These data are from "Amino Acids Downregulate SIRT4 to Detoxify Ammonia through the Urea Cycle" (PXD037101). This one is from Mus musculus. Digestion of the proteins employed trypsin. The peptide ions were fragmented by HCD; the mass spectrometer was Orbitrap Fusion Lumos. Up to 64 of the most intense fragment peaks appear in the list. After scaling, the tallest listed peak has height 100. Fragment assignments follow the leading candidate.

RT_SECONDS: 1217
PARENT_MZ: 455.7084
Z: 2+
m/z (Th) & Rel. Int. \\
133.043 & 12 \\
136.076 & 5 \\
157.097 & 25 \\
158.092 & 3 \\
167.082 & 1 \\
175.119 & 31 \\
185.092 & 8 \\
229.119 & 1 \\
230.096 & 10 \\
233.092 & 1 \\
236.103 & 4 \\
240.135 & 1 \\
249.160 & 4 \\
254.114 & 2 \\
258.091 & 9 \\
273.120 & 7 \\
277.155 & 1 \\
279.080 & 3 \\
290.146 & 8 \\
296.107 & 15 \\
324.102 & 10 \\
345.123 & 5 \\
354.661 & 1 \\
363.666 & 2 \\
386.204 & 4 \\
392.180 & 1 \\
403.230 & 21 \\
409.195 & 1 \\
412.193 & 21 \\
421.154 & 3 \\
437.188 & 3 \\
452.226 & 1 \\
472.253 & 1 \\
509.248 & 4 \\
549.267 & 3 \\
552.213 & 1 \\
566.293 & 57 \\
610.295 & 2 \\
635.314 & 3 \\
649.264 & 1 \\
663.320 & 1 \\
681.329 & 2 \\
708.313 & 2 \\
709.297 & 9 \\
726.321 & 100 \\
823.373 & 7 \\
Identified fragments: 175.119 [y1]; 290.146 [y2]; 403.230 [y3]; 566.293 [y4]; 726.321 [y5]; 363.666 [y5^2]; 823.373 [y6]; 412.193 [y6^2]; 185.092 [b2]; 345.123 [b3]; 158.092 [y1-NH3]; 273.120 [y2-NH3]; 386.204 [y3-NH3]; 549.267 [y4-NH3]; 708.313 [y5-H2O]; 709.297 [y5-NH3]; 354.661 [y5-H2O^2]; 167.082 [b2-H2O]; 157.097 [a2]; 229.119 [ID internal]; 230.096 [PC[+57.0215]-CO internal]; 249.160 [YI-CO internal]; 258.091 [PC[+57.0215] internal]; 277.155 [YI internal]; 296.107 [C[+57.0215]Y-CO internal]; 324.102 [C[+57.0215]Y internal]; 392.180 [YID internal]; 421.154 [PC[+57.0215]Y internal]; 437.188 [C[+57.0215]YI internal]; 552.213 [C[+57.0215]YID internal]; 649.264 [PC[+57.0215]YID internal]; 133.043 [immonium C(cam)]; 136.076 [immonium Y]
What it could be:
- SPC[+57.0215]YIDR (very high, 99%)
Modified residues: carbamidomethylation on C3
Theoretical neutral mass: 909.4015 Da
Explained intensity: 94%
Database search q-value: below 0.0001
Measured neutral mass: 909.402 Da
Order not shown by the fragments: none